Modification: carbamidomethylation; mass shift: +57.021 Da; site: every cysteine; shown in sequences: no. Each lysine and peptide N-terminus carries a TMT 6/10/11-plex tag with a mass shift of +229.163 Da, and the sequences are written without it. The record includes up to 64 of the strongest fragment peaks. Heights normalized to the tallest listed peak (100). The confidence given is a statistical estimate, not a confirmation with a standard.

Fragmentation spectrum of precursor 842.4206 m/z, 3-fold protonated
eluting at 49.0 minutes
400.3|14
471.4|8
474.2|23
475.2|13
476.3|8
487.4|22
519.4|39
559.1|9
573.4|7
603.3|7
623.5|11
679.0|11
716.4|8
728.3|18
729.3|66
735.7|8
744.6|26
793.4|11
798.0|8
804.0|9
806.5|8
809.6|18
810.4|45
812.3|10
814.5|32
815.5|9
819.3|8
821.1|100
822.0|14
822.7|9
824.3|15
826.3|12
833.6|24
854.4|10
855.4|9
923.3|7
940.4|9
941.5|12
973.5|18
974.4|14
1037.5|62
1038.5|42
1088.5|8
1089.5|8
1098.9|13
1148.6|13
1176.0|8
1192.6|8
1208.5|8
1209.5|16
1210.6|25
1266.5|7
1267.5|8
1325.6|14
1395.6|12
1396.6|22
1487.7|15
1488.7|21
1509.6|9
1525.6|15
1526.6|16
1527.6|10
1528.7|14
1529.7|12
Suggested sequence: VAPQNDSFGTQ[Deamidated]LPPM[Oxidation]HQQQR (prob. 0.75) / VAPQN[Deamidated]DSFGTQLPPM[Oxidation]HQQQR (prob. 0.05) / other (prob. 0.20)
Neutral mass: 2524.240 Da
Explained peaks, assuming the first: 400.3 = b2 | 519.4 = y8^2+ | 559.1 = y4 | 573.4 = b9^2+ | 735.7 = b12-18^2+ | 793.4 = b13^2+ or y13^2+ | 826.3 = y6-17 or a6 | 854.4 = b6 | 940.4 = y7 | 941.5 = b7 | 1037.5 = y8 | 1038.5 = y8 isotope | 1088.5 = b8 | 1098.9 = y19^2+ | 1176.0 = b19^2+ | 1488.7 = b12

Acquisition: Taxon: Homo sapiens. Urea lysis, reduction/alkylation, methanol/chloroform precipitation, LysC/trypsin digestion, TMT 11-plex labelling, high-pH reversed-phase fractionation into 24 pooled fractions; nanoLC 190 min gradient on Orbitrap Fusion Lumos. Recorded for this sample: run type: fraction series; strain: Jurkat; material: cells; health: T-cell acute lymphoblastic leukemia cell line; time: 4 hours; tmt channels: vehicle (DMSO) x3, ALV1 1 µM, ALV2 1 µM; fraction: 1. Digested with trypsin. The measurements used Orbitrap Fusion Lumos as the mass spectrometer and CID for fragmentation. The fragment scans are low resolution (about ±0.5 m/z).